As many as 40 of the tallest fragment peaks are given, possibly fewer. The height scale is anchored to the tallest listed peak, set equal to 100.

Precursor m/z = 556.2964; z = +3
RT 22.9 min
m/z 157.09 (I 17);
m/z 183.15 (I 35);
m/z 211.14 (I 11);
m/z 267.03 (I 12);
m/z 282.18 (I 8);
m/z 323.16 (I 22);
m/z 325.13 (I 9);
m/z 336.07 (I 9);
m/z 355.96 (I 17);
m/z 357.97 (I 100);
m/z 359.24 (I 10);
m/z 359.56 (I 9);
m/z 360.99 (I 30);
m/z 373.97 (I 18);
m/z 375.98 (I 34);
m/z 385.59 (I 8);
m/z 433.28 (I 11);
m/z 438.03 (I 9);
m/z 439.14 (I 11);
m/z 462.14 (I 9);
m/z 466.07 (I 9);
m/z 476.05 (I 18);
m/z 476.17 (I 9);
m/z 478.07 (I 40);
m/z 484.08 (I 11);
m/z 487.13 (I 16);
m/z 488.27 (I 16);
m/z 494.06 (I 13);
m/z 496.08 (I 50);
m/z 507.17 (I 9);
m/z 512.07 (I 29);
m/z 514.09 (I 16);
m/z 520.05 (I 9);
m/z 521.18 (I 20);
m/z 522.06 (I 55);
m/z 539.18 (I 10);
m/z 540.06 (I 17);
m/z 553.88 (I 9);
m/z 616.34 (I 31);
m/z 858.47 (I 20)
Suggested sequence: AQLSPLAQELQEALR, 90%
Molecular formula: C72H123N21O24; Calculated monoisotopic mass: 1665.9050 Da; Precursor error: -22.5 ppm; Matched intensity: 10%; Bonds covered: 4 of 14; Observed mass: 1665.867 Da; Stretches of unproven order: A1-Q8, E9-L10, A13-R15
Interpreted peaks:
mz,ion
359.24,y3
488.27,y4
616.34,y5
858.47,y7

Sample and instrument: Sampled organism(s): Gallus gallus. Serum proteins reduced with DTT, alkylated with iodoacetamide, trypsin-digested; nanoLC on C18 (30 min gradient) coupled to Bruker impact II Q-TOF, positive-mode CID MS/MS; each sample injected in triplicate. Experimental condition: strain: Hy-line Brown; material: serum; heat stress: chronic cyclic 27-35 °C; method: nanoLC-MS/MS Q-TOF positive mode. Digest: trypsin.